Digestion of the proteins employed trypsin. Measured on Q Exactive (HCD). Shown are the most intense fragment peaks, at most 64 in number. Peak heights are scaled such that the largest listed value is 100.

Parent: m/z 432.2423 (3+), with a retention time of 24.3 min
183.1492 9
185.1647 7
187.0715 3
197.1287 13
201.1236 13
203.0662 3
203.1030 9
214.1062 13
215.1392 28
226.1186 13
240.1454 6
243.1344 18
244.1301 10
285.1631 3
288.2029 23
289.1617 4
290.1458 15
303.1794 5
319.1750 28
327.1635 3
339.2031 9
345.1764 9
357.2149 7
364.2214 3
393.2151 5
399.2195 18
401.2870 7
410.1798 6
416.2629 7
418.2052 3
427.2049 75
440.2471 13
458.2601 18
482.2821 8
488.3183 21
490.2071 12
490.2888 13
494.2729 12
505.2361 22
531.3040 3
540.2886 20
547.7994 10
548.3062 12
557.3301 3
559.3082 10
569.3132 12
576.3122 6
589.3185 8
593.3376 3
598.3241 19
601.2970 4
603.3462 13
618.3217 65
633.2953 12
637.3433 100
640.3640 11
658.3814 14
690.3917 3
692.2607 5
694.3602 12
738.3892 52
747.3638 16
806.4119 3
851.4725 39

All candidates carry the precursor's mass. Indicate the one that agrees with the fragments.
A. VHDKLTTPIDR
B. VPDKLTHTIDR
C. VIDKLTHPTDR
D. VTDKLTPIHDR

D.

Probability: 0.99
Identified fragments: 290.1458 y2 +DR, 427.2049 y3 +H, 214.1062 y3(2+), 540.2886 y4 +I, 637.3433 y5 +P, 319.1750 y5(2+), 738.3892 y6 +T, 851.4725 y7 +L, 490.2888 y8(2+) +K, 547.7994 y9(2+) +D, 598.3241 y10(2+) +T, 399.2195 y10(3+), 201.1236 b2 +VT, 557.3301 b5 +DKL, 658.3814 b6 +T, 410.1798 y3-NH3, 589.3185 y10-H2O(2+), 640.3640 b6-H2O, 197.1287 int(LT-H2O), 215.1392 int(LT), 244.1301 int(DK), 327.1635 int(TDK-H2O), 345.1764 int(TDK), 357.2149 int(DKL), 458.2601 int(TDKL), 548.3062 y9(2+)+i